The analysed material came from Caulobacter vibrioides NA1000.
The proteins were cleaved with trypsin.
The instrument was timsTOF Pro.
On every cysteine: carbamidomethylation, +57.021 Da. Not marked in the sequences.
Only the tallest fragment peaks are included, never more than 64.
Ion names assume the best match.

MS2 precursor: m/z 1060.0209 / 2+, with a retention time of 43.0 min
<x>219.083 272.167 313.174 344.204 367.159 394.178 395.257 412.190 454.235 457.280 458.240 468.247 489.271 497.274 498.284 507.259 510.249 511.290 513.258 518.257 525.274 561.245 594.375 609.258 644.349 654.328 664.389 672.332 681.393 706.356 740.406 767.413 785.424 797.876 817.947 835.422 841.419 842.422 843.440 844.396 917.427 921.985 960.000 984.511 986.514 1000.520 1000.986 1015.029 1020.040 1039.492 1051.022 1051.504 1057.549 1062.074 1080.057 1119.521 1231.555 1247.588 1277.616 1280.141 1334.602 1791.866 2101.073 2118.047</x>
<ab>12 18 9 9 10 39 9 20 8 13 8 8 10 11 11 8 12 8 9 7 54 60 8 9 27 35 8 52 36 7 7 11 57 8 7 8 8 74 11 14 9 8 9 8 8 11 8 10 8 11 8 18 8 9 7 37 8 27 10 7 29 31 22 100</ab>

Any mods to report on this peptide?
Negative.

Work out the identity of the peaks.
m/z 272.17: y2 +PR
m/z 561.25: y4 +CE
m/z 842.42: y7 +PAI
m/z 1119.52: y10 +GGY
m/z 1247.59: y11 +Q
m/z 1334.60: y12 +S
m/z 797.88: y14^2+ +FI
m/z 412.19: b3 +FTY
m/z 525.27: b4 +I
m/z 672.33: b5 +F
m/z 785.42: b6 +I
m/z 1000.52: b8 +SQ
m/z 1057.55: b9 +G
m/z 1277.62: b11 +GY
m/z 394.18: b3-H2O
m/z 507.26: b4-H2O
m/z 654.33: b5-H2O
m/z 767.41: b6-H2O
m/z 497.27: a4
m/z 644.35: a5
m/z 1051.02: p-H2O^2+
m/z 1051.50: p-NH3^2+

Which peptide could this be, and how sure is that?
FTYIFISQGGYPAICEPR
Match probability: 99%
Other possibilities: n/a

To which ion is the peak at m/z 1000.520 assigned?
The signal at m/z 1000.520 corresponds to b8, namely the first 8 residues (FTYIFISQ), charge 1+.

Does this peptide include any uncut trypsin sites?
None.

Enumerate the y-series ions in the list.
y2, y4, y7, y10, y11, y12 and y14.